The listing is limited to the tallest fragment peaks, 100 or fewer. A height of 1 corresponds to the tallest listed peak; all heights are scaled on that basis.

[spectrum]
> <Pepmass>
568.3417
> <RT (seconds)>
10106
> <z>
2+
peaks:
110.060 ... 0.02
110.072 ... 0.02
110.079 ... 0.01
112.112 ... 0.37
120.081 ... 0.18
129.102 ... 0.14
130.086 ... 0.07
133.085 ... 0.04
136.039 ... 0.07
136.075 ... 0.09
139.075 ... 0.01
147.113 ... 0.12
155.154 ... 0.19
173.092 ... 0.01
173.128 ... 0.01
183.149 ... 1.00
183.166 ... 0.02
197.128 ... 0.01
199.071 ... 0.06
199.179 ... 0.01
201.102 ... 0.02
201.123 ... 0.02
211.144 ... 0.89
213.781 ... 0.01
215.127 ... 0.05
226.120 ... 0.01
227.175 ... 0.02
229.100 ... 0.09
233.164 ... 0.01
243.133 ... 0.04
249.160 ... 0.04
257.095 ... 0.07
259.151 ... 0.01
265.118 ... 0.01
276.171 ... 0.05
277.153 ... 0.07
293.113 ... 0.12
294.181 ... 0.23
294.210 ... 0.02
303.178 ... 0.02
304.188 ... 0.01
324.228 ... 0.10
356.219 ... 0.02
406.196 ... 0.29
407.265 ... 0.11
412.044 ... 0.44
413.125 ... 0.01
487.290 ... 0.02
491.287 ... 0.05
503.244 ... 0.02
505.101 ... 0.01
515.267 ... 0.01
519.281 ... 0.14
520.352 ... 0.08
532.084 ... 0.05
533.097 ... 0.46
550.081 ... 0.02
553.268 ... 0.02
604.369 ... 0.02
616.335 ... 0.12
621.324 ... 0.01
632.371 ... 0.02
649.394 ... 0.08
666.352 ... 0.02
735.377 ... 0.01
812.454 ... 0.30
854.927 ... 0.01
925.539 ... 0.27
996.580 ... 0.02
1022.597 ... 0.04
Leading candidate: [Delta:H(2)C(2)]-IAIYELLFK
Estimated probability: 85%
PTMs: an acetaldehyde adduct on the N-terminus
Precursor mass error: -0.0 ppm
Bonds covered: 8 of 8
Protein: Small ribosomal subunit protein eS10 (RPS10, P46783)
Residues: 9-17
Neutral mass: 1134.669 Da
Stretches of unproven order: none
Assigned peaks:
m/z 112.112: a(1)
m/z 120.081: immonium F
m/z 129.102: y(1)-H2O
m/z 130.086: y(1)-NH3
m/z 136.075: immonium Y
m/z 147.113: y(1)
m/z 183.149: a(2)
m/z 199.179: LL-CO internal
m/z 211.144: b(2)
m/z 227.175: LL internal
m/z 243.133: EL internal
m/z 265.118: YE-CO internal
m/z 276.171: y(2)-H2O
m/z 277.153: y(2)-NH3
m/z 293.113: YE internal
m/z 294.181: y(2)
m/z 324.228: b(3)
m/z 356.219: ELL internal
m/z 406.196: IYE internal
m/z 407.265: y(3)
m/z 487.290: b(4)
m/z 519.281: IYEL internal
m/z 520.352: y(4)
m/z 616.335: b(5)
m/z 632.371: y(5)-NH3
m/z 649.394: y(5)
m/z 812.454: y(6)
m/z 925.539: y(7)
m/z 996.580: y(8)

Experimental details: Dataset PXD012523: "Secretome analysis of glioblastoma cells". The sample comes from Homo sapiens. Enzyme used for proteolysis: trypsin. Fragmentation: HCD; instrument: Q Exactive.